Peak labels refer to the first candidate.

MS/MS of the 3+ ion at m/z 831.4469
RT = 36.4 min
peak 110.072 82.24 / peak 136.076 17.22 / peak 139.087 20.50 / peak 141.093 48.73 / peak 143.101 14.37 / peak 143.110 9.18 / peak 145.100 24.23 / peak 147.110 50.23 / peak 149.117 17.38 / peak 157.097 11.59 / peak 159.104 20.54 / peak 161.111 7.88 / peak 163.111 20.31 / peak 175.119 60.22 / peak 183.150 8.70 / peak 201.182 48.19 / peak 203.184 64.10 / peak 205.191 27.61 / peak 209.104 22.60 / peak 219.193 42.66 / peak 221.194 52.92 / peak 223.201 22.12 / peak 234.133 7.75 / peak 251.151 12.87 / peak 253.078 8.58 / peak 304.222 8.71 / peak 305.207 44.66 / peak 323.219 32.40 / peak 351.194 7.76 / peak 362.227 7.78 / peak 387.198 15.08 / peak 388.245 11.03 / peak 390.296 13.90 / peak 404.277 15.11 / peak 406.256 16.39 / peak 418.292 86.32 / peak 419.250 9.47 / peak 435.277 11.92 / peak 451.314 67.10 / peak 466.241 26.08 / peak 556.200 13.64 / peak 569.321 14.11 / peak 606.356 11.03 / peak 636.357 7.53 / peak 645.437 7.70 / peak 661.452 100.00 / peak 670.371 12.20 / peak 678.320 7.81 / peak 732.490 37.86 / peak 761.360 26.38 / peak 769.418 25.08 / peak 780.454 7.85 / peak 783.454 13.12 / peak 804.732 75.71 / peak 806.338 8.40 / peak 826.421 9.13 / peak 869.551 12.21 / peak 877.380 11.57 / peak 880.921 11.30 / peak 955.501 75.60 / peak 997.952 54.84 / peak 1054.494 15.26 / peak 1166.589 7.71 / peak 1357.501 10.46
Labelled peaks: 451.314 is y1, 661.452 is y3, 732.490 is y4, 869.551 is y5, 435.277 is y5^2, 606.356 is y8^2, 769.418 is y11^2, 406.256 is b1, 569.321 is b2, 670.371 is b3, 783.454 is b4, 955.501 is b6, 1166.589 is b8, 880.921 is b13^2, 556.200 is PNN[Deamidated]ND internal, 110.072 is imm. H, 136.076 is imm. Y
Top candidate: [iTRAQ8plex]-TYTLGDPNN[Deamidated]NDLHAPIK[iTRAQ8plex]
P(correct): 0.60
Lower-ranked matches: [iTRAQ8plex]-TYTLGDPN[Deamidated]NNDLHAPIK[iTRAQ8plex] (0.20); [iTRAQ8plex]-TYTLGDPNNN[Deamidated]DLHAPIK[iTRAQ8plex] (0.15)
Neutral mass: 2491.319 Da

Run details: Sample: Penaeus vannamei. Experimental condition: material: hepatopancreas; treatment: white spot syndrome virus infection; time: 12 h post infection. The protease used was trypsin. Recorded on Q Exactive HF.